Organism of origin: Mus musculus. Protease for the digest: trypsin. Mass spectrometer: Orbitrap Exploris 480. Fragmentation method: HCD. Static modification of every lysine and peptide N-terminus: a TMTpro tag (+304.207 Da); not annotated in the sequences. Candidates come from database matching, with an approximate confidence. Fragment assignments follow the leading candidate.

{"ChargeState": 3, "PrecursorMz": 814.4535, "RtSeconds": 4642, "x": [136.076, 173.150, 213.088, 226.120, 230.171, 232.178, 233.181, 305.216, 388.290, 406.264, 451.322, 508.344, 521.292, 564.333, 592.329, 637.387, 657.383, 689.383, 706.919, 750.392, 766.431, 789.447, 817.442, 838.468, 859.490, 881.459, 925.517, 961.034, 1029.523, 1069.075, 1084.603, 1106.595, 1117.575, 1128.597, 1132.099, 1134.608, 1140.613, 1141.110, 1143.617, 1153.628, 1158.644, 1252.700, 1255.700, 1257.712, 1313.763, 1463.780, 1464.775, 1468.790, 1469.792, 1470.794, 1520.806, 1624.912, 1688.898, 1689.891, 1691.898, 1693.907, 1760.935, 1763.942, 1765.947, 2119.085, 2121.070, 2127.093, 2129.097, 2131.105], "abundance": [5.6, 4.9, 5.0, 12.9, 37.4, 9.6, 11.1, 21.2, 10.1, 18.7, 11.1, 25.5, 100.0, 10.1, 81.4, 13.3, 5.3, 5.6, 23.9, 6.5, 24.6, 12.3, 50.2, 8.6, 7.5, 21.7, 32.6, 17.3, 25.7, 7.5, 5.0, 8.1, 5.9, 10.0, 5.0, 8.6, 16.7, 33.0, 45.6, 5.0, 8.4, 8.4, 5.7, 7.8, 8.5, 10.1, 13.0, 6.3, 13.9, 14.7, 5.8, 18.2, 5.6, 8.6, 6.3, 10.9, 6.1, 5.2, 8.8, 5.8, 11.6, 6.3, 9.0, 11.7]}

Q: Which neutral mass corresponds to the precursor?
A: Computed: 2440.339 Da. Method: (m/z − 1.00728) × 3.

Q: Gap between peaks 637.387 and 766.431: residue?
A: Difference 129.044, in line with glutamate (E) (residue mass 129.043).

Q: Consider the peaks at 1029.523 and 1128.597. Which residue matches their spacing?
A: The interval measures 99.074 and matches valine (V), residue mass 99.068.

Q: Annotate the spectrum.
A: 451.322: y1, 508.344: y2, 637.387: y3, 766.431: y4, 881.459: y5, 1313.763: y6, 657.383: y6^2+, 706.919: y7^2+, 1624.912: y9, 925.517: y11^2+, 961.034: y12^2+, 406.264: b1, 521.292: b2, 592.329: b3, 689.383: b4, 817.442: b5, 1029.523: b7, 1128.597: b8, 838.468: b10^2+, 564.333: a3, 789.447: a5, 213.088: internal PD, 226.120: internal PQ, 859.490: internal PDVKD, 305.216: whole tag

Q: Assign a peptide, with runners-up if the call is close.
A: TDAPQPDVKDEEGK (confidence 99%)

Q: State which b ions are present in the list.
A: b1, b2, b3, b4, b5, b7, b8 and b10.

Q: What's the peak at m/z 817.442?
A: The annotation at m/z 817.442 is b5, which stands for the first 5 residues (TDAPQ), charge 1+.